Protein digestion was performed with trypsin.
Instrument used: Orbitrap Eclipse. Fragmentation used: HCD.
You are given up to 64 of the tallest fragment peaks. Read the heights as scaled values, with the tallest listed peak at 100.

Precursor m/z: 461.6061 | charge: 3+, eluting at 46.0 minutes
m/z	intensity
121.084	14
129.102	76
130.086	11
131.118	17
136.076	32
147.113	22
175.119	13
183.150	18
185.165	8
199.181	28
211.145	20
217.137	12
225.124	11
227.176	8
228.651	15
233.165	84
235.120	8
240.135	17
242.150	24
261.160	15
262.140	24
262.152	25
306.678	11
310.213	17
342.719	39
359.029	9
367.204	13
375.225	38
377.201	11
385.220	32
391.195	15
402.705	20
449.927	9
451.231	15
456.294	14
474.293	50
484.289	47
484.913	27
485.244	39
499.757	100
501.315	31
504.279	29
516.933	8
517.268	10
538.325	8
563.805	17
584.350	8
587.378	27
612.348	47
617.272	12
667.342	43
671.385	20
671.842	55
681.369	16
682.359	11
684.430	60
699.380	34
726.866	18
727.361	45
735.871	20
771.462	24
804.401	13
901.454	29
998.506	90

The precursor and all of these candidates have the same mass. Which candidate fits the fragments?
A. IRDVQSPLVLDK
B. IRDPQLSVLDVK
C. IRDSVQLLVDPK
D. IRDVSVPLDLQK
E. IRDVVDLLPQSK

A.

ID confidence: 99%
Assignments: 147.113 = y1+ | 262.140 = y2+ | 375.225 = y3+ | 474.293 = y4+ | 587.378 = y5+ | 684.430 = y6+ | 342.719 = y6++ | 771.462 = y7+ | 385.220 = b3+ | 484.289 = b4+ | 612.348 = b5+ | 306.678 = b5++ | 699.380 = b6+ | 129.102 = y1-H2O+ | 130.086 = y1-NH3+ | 681.369 = b6-H2O+ | 682.359 = b6-NH3+ | 456.294 = a4+ | 584.350 = a5+ | 671.385 = a6+ | 310.213 = internal PLV | 538.325 = internal PLVLD
Probably co-isolated: FIIQSEKPPHYLESR, charge 4, m/z 461.75; its peaks: 175.119 = y1+ | 261.160 = b2+ | 262.152 = y2+ | 391.195 = y3+ | 504.279 = y4+ | 667.342 = y5+ | 804.401 = y6+ | 901.454 = y7+ | 998.506 = y8+